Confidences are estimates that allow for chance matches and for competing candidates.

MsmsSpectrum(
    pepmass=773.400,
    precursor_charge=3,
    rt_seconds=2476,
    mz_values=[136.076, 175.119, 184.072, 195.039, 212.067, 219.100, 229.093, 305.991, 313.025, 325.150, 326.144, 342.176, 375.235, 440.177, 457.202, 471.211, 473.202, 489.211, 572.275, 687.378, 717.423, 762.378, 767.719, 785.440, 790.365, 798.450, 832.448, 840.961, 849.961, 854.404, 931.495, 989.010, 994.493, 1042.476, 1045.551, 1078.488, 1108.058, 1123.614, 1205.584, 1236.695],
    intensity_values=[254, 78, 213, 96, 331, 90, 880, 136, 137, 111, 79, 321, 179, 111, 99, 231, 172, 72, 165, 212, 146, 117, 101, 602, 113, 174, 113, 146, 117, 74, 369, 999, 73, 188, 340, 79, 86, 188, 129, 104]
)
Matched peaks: imm(Y) 136.08 | y1 175.12 | b2-NH3 212.07 | b2 229.09 | b3-NH3 325.15 | b3 342.18 | y3 375.24 | b4-NH3 440.18 | b4 457.20 | y11++ 687.38 | y6 717.42 | parent-NH3+++ 767.72 | y13++ 785.44 | y7 832.45 | y14-H2O++ 840.96 | y14++ 849.96 | y15++ 931.50 | y16++ 989.01 | y17++ 1045.55 | y9 1123.61 | y10 1236.70
Putative peptide: NNIDYEPVHLYKDVKDSIR
Est. probability: 0.99
PTMs: none
Molecular formula: C103H160N28O33
Calculated monoisotopic mass: 2317.1703 Da
Cleavages seen: 12 of 18
Source protein: 5'-nucleotidase domain-containing protein 3 (NT5DC3, Q86UY8)
Position in protein: 237-255
Neutral mass: 2317.178 Da

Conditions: The sample derives from Homo sapiens. Digest: trypsin. Fragmentation technique: HCD.